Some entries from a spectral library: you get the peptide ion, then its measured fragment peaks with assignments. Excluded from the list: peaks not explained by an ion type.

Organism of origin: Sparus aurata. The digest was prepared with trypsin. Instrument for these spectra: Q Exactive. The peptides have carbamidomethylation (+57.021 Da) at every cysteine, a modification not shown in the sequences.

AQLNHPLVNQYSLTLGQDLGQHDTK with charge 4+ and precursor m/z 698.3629
200.102 <0.556> b2
248.159 <0.395> y2
284.159 <0.219> int SLT-H2O
302.170 <0.229> int SLT
500.244 <0.265> y4
549.758 <0.304> y10(2+)
558.298 <0.204> b10(2+)
564.285 <0.244> b5
606.299 <0.265> y11(2+)
656.825 <0.341> y12(2+)
685.321 <0.423> y6
756.878 <0.318> y14(2+)
774.423 <0.253> b7
798.405 <0.491> y7
845.493 <0.209> a8
873.489 <0.468> b8
913.435 <0.367> y8
987.535 <0.311> b9
1024.459 <0.211> y9-NH3
1098.510 <1.000> y10
1115.597 <0.219> b10
1211.597 <0.468> y11
1312.648 <0.224> y12
Estimated confidence: 99%

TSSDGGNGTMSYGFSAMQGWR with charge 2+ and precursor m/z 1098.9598
161.091 <0.111> a2
175.118 <0.304> y1
189.085 <0.135> b2
418.219 <0.433> y3
546.279 <0.255> y4
677.316 <0.238> y5
748.351 <0.184> y6
835.384 <0.407> y7
982.449 <0.236> y8
1039.475 <1.000> y9
1202.532 <0.504> y10
1289.561 <0.600> y11
1290.574 <0.643> y11 isotope
1420.607 <0.402> y12
1521.654 <0.247> y13
1578.674 <0.236> y14
1692.720 <0.255> y15
Estimated confidence: 99%

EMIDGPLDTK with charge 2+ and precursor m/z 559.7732
84.044 <0.085> imm. E-H2O
84.081 <0.118> imm. K-NH3
86.096 <1.000> imm. L/I
88.039 <0.033> imm. D
102.055 <0.051> a1
104.052 <0.029> imm. M
129.101 <0.187> y1-H2O
130.085 <0.080> y1-NH3
147.112 <0.153> y1
201.122 <0.045> int ID-CO
229.117 <0.038> int ID
233.094 <0.121> a2
243.078 <0.026> b2-H2O
248.159 <0.078> y2
261.088 <0.063> b2
363.185 <0.041> y3
383.189 <0.026> int IDGP
573.320 <0.036> y5
630.341 <0.115> y6
745.367 <0.131> y7
858.450 <0.043> y8
Estimated confidence: 99%